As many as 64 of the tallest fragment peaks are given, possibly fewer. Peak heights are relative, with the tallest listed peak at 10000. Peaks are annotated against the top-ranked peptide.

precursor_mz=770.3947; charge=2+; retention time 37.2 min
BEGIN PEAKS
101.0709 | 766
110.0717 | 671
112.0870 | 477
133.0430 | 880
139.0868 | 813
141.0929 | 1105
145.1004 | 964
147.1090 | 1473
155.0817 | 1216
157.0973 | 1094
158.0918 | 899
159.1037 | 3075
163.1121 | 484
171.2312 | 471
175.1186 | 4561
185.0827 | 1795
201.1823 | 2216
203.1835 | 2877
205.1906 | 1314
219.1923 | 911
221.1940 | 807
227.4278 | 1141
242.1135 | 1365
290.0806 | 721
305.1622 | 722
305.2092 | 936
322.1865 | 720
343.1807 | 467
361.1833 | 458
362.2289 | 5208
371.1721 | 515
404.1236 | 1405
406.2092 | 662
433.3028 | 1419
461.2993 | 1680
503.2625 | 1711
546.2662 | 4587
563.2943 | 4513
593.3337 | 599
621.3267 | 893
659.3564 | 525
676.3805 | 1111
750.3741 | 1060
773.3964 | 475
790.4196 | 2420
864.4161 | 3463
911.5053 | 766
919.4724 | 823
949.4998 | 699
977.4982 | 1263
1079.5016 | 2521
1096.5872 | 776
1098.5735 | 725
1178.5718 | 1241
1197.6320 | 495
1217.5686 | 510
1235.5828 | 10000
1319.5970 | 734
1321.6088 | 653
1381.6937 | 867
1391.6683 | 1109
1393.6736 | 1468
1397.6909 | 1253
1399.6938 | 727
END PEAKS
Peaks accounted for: {"imm R-NH3": 112.0870, "imm C(cam)": 133.0430, "internal PG": 155.0817, "y1-NH3": 158.0918, "y1": 175.1186, "internal PGS": 242.1135, "internal C[Carbamidomethyl]E": 290.0806, "y2-NH3": 305.1622, "whole tag": 305.2092, "y2": 322.1865, "b1": 362.2289, "internal C[Carbamidomethyl]EN": 404.1236, "a2": 433.3028, "b2": 461.2993, "y5-NH3": 546.2662, "y5": 563.2943, "a3": 593.3337, "b3": 621.3267, "y6-NH3": 659.3564, "y6": 676.3805, "b4": 750.3741, "y7-NH3": 773.3964, "y7": 790.4196, "b5": 864.4161, "y8": 919.4724, "a6": 949.4998, "b6": 977.4982, "y9": 1079.5016, "y10": 1178.5718}
Putative peptide: [iTRAQ8plex]-GVC[Carbamidomethyl]ENLPGSFR 0.99
Modified residues: an iTRAQ 8-plex tag on the N-terminus and carbamidomethylation on C3 | Elemental formula: C59[13C]7H106N19[15N]O20S | Precursor mass error: -4.5 ppm | Share of listed intensity explained: 51% | Precursor neutral mass: 1538.775 Da | Order not shown by the fragments: P7-S9

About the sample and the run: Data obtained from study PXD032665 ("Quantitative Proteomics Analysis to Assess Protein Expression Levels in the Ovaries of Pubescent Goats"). Sample species: Capra hircus. Recorded for this sample: strain: Anhui white goat; material: ovary; itraq mix: prepubertal and pubertal ovaries. Enzymatic digestion was performed using trypsin. MS used: Q Exactive HF.